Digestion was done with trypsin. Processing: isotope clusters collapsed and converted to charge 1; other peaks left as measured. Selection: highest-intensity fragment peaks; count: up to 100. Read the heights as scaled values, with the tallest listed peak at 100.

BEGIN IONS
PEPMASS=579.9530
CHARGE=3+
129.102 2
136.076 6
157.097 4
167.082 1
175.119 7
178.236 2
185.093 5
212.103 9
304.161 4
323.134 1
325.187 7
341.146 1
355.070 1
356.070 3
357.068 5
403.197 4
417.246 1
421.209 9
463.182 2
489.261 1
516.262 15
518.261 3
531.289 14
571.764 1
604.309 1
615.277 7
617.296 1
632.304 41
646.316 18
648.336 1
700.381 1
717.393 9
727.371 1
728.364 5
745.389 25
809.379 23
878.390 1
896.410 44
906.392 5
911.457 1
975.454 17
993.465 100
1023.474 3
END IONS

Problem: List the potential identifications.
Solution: KYEPNIPSYDNIER
P(correct): 99%

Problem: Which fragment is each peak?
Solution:
- Y immonium, 136.076
- internal PS-CO, 157.097
- internal PS-H2O, 167.082
- y1, 175.119
- internal PS, 185.093
- internal PN, 212.103
- y2, 304.161
- internal EPN-H2O, 323.134
- internal PNI, 325.187
- internal EPN, 341.146
- b3-H2O, 403.197
- y3, 417.246
- b3, 421.209
- internal PSYD, 463.182
- b4, 518.261
- y4, 531.289
- a5, 604.309
- b5-NH3, 615.277
- b5, 632.304
- y5, 646.316
- a6, 717.393
- b6-NH3, 728.364
- b6, 745.389
- y6, 809.379
- y7, 896.410
- b8-H2O, 911.457
- y8-H2O, 975.454
- y8, 993.465

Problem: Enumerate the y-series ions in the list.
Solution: y1, y2, y3, y4, y5, y6, y7 and y8.

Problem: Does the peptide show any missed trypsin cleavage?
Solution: 1 skipped, after K1.

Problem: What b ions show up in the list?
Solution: b3, b4, b5 and b6.